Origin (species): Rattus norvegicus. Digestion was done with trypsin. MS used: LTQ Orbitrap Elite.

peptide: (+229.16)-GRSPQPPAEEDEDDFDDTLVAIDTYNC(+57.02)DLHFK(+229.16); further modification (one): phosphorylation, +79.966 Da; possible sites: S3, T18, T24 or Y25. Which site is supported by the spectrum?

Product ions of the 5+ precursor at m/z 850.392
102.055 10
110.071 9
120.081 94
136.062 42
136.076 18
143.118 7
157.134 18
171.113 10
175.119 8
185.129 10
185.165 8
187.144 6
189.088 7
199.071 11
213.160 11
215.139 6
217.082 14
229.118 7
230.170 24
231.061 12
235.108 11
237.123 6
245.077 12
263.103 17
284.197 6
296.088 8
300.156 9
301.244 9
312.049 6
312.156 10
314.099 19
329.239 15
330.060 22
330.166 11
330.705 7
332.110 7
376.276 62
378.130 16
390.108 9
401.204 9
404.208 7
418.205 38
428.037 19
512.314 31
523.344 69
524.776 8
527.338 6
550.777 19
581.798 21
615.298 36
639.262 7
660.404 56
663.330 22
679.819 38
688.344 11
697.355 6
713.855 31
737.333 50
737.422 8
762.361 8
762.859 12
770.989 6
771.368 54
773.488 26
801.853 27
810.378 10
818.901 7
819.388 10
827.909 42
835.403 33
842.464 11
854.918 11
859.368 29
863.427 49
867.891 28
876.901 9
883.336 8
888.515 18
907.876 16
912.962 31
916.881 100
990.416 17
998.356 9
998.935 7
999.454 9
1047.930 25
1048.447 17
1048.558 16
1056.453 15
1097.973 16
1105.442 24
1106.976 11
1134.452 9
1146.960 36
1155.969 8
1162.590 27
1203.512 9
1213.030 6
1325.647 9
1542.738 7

The modification is located at S3, i.e. (+229.16)-GRS(+79.97)PQPPAEEDEDDFDDTLVAIDTYNC(+57.02)DLHFK(+229.16). Compatible with b10²⁺ at 679.819, b11²⁺ at 737.333 and b14²⁺ at 916.881: S3. Not compatible: T18. The fragment evidence, b11²⁺ at 737.333, y10²⁺ at 771.368 and b14²⁺ at 916.881, agrees with S3 but not with T24. A modification at S3 accounts for b11²⁺ at 737.333, y10²⁺ at 771.368 and b14²⁺ at 916.881, whereas one at Y25 does not.

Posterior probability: 99%
Ions assigned:
102.055,Imm-E
110.071,Imm-H
120.081,Imm-F
136.076,Imm-Y
143.118,int(VA-CO)
157.134,int(AI-CO)
171.113,int(VA)
185.129,int(AI)
185.165,int(LV-CO)
187.144,int(TL-CO)
189.088,int(DT-CO)
199.071,int(DT-H2O)
213.160,int(LV)
215.139,int(TL)
217.082,int(DT)
229.118,int(ID)
230.170,cleaved tag
231.061,int(DD)
235.108,int(DF-CO)
245.077,int(ED)
263.103,int(DF)
284.197,int(LVA)
300.156,int(AID)
312.156,int(DTL-H2O)
314.099,int(DDT-H2O)
330.166,int(DTL)
330.705,y3²⁺
332.110,int(DDT)
376.276,y1
378.130,int(DDF)
390.108,int(NC(+57.02)D)
401.204,int(AIDT)
418.205,b5²⁺
512.314,b3-H3PO4
523.344,y2
524.776,y6²⁺
550.777,b8²⁺
581.798,y7²⁺
615.298,b9²⁺
639.262,int(PPAEED)
660.404,y3
663.330,y8²⁺
679.819,b10²⁺
688.344,b11-H3PO4²⁺
713.855,y9²⁺
737.333,b11²⁺
737.422,b5-H3PO4
762.361,y10-H2O²⁺
762.859,y10-NH3²⁺
771.368,y10²⁺
773.488,y4
801.853,b12²⁺
810.378,b13-H3PO4²⁺
818.901,y11-H2O²⁺
827.909,y11²⁺
835.403,b5
854.918,y12-NH3²⁺
859.368,b13²⁺
863.427,y12²⁺
867.891,b14-H3PO4²⁺
888.515,y5
907.876,b14-H2O²⁺
912.962,y13²⁺
916.881,b14²⁺
990.416,b15²⁺
998.935,b16-H3PO4²⁺
1047.930,b16²⁺
1056.453,b17-H3PO4²⁺
1105.442,b17²⁺
1106.976,b18-H3PO4²⁺
1146.960,b18-H2O²⁺
1155.969,b18²⁺
1162.590,y7
1203.512,b19-H2O²⁺
1325.647,y8